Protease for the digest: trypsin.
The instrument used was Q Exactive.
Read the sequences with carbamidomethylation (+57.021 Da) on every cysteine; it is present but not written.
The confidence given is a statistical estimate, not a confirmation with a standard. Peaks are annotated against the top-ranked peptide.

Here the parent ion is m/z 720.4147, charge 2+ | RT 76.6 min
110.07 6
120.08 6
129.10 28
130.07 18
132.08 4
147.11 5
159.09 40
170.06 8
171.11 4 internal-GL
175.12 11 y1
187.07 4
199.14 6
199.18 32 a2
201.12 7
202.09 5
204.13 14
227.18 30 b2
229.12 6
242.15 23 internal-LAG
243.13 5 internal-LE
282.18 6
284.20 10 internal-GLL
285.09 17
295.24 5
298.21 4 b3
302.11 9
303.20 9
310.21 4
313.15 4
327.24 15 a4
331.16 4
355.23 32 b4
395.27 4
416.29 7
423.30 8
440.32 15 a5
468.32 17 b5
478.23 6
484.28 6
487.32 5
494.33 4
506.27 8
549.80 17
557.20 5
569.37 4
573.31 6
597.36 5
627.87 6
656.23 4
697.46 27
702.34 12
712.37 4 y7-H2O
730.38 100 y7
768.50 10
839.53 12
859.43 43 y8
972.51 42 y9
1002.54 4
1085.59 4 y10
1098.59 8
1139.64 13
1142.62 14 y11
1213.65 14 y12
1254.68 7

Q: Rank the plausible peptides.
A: LLAGLLEPSSGQVR
Posterior probability: 0.99

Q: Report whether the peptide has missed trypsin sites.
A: No, none.

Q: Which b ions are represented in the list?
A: b2, b3, b4 and b5.

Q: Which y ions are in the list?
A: y1, y7, y8, y9, y10, y11 and y12.